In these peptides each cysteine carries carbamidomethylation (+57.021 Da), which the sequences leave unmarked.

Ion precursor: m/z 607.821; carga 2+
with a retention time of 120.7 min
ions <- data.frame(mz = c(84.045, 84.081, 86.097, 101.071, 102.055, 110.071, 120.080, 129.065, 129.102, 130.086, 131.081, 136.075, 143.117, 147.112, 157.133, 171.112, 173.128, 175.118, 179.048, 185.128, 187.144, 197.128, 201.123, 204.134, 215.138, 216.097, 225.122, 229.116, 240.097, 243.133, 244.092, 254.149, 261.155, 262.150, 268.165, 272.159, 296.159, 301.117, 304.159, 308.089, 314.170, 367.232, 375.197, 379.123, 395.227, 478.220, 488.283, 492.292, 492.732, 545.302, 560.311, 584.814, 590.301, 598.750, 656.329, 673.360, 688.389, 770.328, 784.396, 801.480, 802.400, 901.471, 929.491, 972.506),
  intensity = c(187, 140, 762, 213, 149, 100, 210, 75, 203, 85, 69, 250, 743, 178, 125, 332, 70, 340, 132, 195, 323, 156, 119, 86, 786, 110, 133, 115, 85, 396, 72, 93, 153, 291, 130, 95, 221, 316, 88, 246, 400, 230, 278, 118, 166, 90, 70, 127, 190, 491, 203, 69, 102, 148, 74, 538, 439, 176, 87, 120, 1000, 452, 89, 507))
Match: ELAVEQGIAER (near certain)
Elemental formula: C51H87N15O19 | Matched intensity: 61% | Bond coverage: 9 of 10 | Neutral mass: 1213.627 Da | Residues the ladder does not order: E1-L2
Fragment matches: 175.12 y1 | 304.16 y2 | 375.20 y3 | 488.28 y4 | 545.30 y5 | 673.36 y6 | 802.40 y7 | 901.47 y8 | 972.51 y9 | 243.13 b2 | 314.17 b3 | 656.33 y6-NH3 | 784.40 y7-H2O | 225.12 b2-H2O | 296.16 b3-H2O | 395.23 b4-H2O | 102.06 a1 | 215.14 a2 | 143.12 AV-CO internal | 157.13 LA-CO internal | 171.11 AV internal | 185.13 LA internal | 201.12 VE-CO internal | 229.12 VE internal | 84.05 imm. E-H2O | 86.10 imm. L/I | 101.07 imm. Q

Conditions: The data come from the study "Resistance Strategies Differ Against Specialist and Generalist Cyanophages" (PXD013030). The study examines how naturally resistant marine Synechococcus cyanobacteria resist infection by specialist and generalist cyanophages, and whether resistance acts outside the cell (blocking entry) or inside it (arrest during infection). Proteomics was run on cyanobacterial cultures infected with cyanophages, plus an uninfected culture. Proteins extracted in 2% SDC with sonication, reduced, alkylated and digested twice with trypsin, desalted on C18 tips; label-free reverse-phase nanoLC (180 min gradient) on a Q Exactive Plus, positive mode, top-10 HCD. Conditions of this sample: organism: Synechococcus; treatment: cyanophage infection. Protease used: trypsin. Spectra were acquired by HCD fragmentation.